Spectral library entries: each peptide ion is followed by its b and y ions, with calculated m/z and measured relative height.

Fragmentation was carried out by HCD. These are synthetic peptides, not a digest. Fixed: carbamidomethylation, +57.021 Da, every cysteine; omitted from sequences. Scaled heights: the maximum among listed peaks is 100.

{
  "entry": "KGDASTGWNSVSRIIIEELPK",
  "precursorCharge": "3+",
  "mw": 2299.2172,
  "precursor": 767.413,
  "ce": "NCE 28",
  "peaks": [[147.113, 7, "y1"], [186.124, 3, "b2"], [244.166, 100, "y2"], [301.151, 7, "b3"], [357.250, 13, "y3"], [372.188, 7, "b4"], [459.209, 4, "b9(2+)"], [459.220, 4, "b5"], [486.292, 9, "y4"], [615.335, 2, "y5"], [673.826, 4, "b13(2+)"], [730.368, 5, "b14(2+)"], [749.435, 3, "y13(2+)"], [786.910, 13, "b15(2+)"], [803.368, 2, "b8"], [842.475, 3, "y14(2+)"], [843.452, 10, "b16(2+)"], [870.986, 9, "y15(2+)"], [907.973, 17, "b17(2+)"], [921.510, 9, "y16(2+)"], [965.026, 14, "y17(2+)"], [972.495, 58, "b18(2+)"], [1000.544, 16, "y18(2+)"], [1029.037, 58, "b19(2+)"], [1058.058, 8, "y19(2+)"], [1086.568, 34, "y20(2+)"]]
}

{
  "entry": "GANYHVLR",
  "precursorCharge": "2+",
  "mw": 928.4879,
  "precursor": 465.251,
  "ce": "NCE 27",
  "peaks": [[129.066, 27, "b2"], [175.119, 33, "y1"], [243.109, 36, "b3"], [262.669, 22, "y4(2+)"], [288.203, 31, "y2"], [344.200, 25, "y5(2+)"], [387.271, 51, "y3"], [401.222, 76, "y6(2+)"], [406.172, 4, "b4"], [436.741, 29, "y7(2+)"], [524.330, 100, "y4"], [543.231, 19, "b5"], [642.299, 16, "b6"], [687.394, 48, "y5"], [755.383, 10, "b7"], [801.437, 31, "y6"]]
}

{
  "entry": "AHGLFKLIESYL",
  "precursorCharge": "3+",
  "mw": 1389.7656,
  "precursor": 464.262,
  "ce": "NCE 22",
  "peaks": [[132.102, 100, "y1"], [209.103, 19, "b2"], [295.165, 11, "y2"], [440.774, 7, "b8(2+)"], [505.295, 16, "b9(2+)"], [526.277, 9, "b5"], [548.811, 65, "b10(2+)"], [630.343, 67, "b11(2+)"], [767.456, 9, "b7"]]
}

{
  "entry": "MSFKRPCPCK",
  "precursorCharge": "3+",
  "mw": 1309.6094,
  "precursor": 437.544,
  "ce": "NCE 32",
  "peaks": [[147.113, 21, "y1"], [219.080, 6, "b2"], [307.143, 6, "y2"], [331.143, 1, "y5(2+)"], [404.196, 24, "y3"], [409.194, 7, "y6(2+)"], [473.241, 27, "y7(2+)"], [546.776, 38, "y8(2+)"], [582.759, 4, "b9(2+)"], [590.292, 100, "y9(2+)"], [661.280, 11, "y5"], [817.381, 9, "y6"], [907.428, 1, "b7"], [945.476, 6, "y7"]]
}

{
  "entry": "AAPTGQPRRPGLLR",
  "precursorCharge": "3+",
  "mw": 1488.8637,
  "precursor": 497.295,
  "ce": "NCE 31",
  "peaks": [[143.081, 25, "b2"], [175.119, 21, "y1"], [356.235, 3, "y6(2+)"], [398.203, 3, "b5"], [468.262, 12, "b9(2+)"], [482.812, 4, "y8(2+)"], [555.361, 16, "y5"], [575.352, 7, "y10(2+)"], [625.876, 12, "y11(2+)"], [658.383, 9, "b13(2+)"], [674.402, 100, "y12(2+)"]]
}

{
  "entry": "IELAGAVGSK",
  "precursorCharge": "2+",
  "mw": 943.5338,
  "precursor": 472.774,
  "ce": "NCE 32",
  "peaks": [[147.113, 4, "y1"], [234.145, 8, "y2"], [243.134, 87, "b2"], [291.166, 32, "y3"], [295.169, 1, "y7(2+)"], [351.711, 1, "y8(2+)"], [356.218, 7, "b3"], [390.235, 20, "y4"], [427.255, 1, "b4"], [461.272, 6, "y5"], [518.293, 42, "y6"], [589.330, 55, "y7"], [702.414, 100, "y8"], [831.457, 37, "y9"]]
}

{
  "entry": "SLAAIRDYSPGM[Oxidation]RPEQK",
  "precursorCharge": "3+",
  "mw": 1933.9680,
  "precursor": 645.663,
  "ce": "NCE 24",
  "peaks": [[147.113, 12, "y1"], [201.123, 35, "b2"], [272.160, 13, "b3"], [275.171, 23, "y2"], [343.198, 5, "b4"], [402.705, 2, "y6(2+)"], [445.740, 2, "b8(2+)"], [479.742, 39, "y8(2+)"], [489.256, 5, "b9(2+)"], [501.267, 6, "y4"], [523.258, 5, "y9(2+)"], [604.790, 43, "y10(2+)"], [657.368, 2, "y5"], [717.862, 9, "b13(2+)"], [727.410, 28, "b7"], [740.354, 6, "y12(2+)"], [766.388, 2, "b14(2+)"], [796.896, 13, "y13(2+)"], [804.403, 3, "y6"], [830.909, 64, "b15(2+)"], [832.415, 24, "y14(2+)"], [861.425, 5, "y7"], [867.933, 100, "y15(2+)"], [890.473, 6, "b8"], [894.939, 30, "b16(2+)"], [924.475, 1, "y16(2+)"], [958.477, 11, "y8"], [977.505, 23, "b9"], [1045.510, 1, "y9"], [1208.573, 2, "y10"]]
}

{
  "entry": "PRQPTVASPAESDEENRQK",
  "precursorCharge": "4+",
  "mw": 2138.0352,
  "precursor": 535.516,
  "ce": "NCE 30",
  "peaks": [[147.113, 4, "y1"], [191.614, 1, "b3(2+)"], [240.140, 2, "b4(2+)"], [254.161, 2, "b2"], [290.664, 25, "b5(2+)"], [337.683, 1, "y5(2+)"], [340.198, 9, "b6(2+)"], [375.716, 9, "b7(2+)"], [382.220, 7, "b3"], [402.204, 3, "y6(2+)"], [419.233, 7, "b8(2+)"], [434.869, 39, "y11(3+)"], [463.880, 7, "y12(3+)"], [503.233, 4, "y8(2+)"], [545.315, 2, "y4"], [567.755, 8, "y9(2+)"], [580.320, 17, "b5"], [603.273, 18, "y10(2+)"], [651.800, 100, "y11(2+)"], [674.358, 2, "y5"], [679.389, 16, "b6"], [695.316, 39, "y12(2+)"], [730.834, 38, "y13(2+)"], [750.426, 12, "b7"], [780.368, 9, "y14(2+)"], [803.401, 3, "y6"], [837.458, 6, "b8"], [918.428, 2, "y7"], [1005.460, 5, "y8"], [1134.502, 2, "y9"], [1205.539, 1, "y10"]]
}

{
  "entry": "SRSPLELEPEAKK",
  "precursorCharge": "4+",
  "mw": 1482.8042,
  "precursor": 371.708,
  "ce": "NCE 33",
  "peaks": [[147.113, 16, "y1"], [166.090, 3, "b3(2+)"], [173.626, 1, "y3(2+)"], [214.616, 4, "b4(2+)"], [244.140, 26, "b2"], [275.208, 12, "y2"], [286.674, 15, "y5(2+)"], [331.172, 100, "b3"], [346.245, 20, "y3"], [385.220, 1, "y10(3+)"], [392.222, 1, "b7(2+)"], [428.225, 5, "b4"], [475.287, 8, "y4"], [541.309, 20, "b5"], [572.340, 55, "y5"], [670.352, 6, "b6"], [701.383, 6, "y6"], [783.436, 1, "b7"], [814.467, 2, "y7"], [943.509, 1, "y8"]]
}

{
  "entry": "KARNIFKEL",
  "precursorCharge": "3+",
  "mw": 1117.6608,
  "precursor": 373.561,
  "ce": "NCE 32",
  "peaks": [[132.102, 80, "y1"], [178.624, 2, "b3(2+)"], [200.139, 5, "b2"], [235.645, 4, "b4(2+)"], [261.145, 2, "y2"], [292.187, 7, "b5(2+)"], [356.240, 10, "b3"], [365.722, 14, "b6(2+)"], [389.239, 19, "y3"], [429.769, 14, "b7(2+)"], [460.272, 2, "y7(2+)"], [470.283, 16, "b4"], [494.290, 12, "b8(2+)"], [495.790, 31, "y8(2+)"], [536.308, 10, "y4"], [583.367, 16, "b5"], [730.436, 100, "b6"], [858.531, 3, "b7"]]
}

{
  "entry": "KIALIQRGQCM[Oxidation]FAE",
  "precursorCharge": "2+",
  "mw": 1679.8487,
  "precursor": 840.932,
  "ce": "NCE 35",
  "peaks": [[148.060, 82, "y1"], [242.186, 100, "b2"], [313.223, 90, "b3"], [426.307, 94, "b4"], [504.819, 22, "b9(2+)"], [513.201, 14, "y4"], [584.835, 87, "b10(2+)"], [658.352, 77, "b11(2+)"], [667.450, 19, "b6"], [731.887, 32, "b12(2+)"], [823.551, 50, "b7"], [880.573, 29, "b8"], [1008.631, 74, "b9"], [1014.413, 29, "y8"], [1142.472, 68, "y9"], [1168.662, 16, "b10"], [1255.556, 59, "y10"], [1315.697, 12, "b11"], [1368.640, 22, "y11"], [1439.677, 45, "y12"]]
}